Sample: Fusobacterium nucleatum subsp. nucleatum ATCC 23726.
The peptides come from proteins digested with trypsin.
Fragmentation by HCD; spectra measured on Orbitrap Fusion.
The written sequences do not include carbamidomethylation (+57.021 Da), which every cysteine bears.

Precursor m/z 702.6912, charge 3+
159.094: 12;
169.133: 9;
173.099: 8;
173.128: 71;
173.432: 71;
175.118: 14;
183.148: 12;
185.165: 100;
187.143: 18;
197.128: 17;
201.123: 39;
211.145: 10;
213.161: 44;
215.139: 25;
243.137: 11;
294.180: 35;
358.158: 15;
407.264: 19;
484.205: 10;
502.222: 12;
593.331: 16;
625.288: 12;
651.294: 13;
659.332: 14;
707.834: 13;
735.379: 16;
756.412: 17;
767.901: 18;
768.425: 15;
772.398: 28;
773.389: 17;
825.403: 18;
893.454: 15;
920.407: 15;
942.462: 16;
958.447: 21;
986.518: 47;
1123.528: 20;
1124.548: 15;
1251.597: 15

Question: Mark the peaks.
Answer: {"294.18": "y2", "407.26": "y3", "593.33": "y4", "756.41": "y5", "893.45": "y6", "1123.53": "y8", "1251.60": "y9", "767.90": "y12++", "825.40": "y13++", "213.16": "b2", "185.17": "a2", "358.16": "LED internal", "159.09": "W immonium"}

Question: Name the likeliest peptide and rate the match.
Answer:
1. VLEDDGLLKDDHYWLFK [confident]